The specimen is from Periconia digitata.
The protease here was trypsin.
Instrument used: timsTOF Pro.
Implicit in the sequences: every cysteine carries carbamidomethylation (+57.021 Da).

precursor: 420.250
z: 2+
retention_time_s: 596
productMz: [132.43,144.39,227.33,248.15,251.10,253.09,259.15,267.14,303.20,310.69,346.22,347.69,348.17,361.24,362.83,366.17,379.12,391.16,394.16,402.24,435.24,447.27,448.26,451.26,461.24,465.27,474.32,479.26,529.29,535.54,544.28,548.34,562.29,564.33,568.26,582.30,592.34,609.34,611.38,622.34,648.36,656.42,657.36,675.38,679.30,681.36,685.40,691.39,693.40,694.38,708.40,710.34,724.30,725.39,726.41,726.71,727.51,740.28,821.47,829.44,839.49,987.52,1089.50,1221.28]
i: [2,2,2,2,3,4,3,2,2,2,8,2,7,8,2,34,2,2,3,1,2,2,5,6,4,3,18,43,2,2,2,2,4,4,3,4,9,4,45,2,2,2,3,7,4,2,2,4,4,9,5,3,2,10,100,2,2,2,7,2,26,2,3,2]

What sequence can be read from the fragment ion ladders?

The precursor ion (m/z 420.250, charge 2+) has a neutral mass of 838.485 Da.

y ions, from the C-terminus, starting at water plus a proton (19.018):
y 361.24: +342.22 = a gap, left open
y 474.32: +113.08 = L/I
y 611.38: +137.06 = H
y 726.41: +115.03 = D
Step from the final y ion to the whole peptide (MH+): 113.08 = L/I

The b ions, taken from the N-terminus, build up from a proton (1.007):
b 366.17: +365.16 = a gap, left open
b 479.26: +113.09 = L/I
b 592.34: +113.08 = L/I
b 693.40: +101.06 = T
Going from the last b ion to the whole peptide (MH+ minus water): 128.08 = K

With a calculated mass of 838.491 Da, IDHLITK is the matched peptide. These steps cannot tell L from I.

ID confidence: 0.99
Fragment assignments: 361.24 -> y(3), 474.32 -> y(4), 611.38 -> y(5), 726.41 -> y(6), 366.17 -> b(3), 479.26 -> b(4), 592.34 -> b(5), 693.40 -> b(6), 708.40 -> y(6)-H2O, 348.17 -> b(3)-H2O, 461.24 -> b(4)-H2O, 675.38 -> b(6)-H2O, 839.49 -> p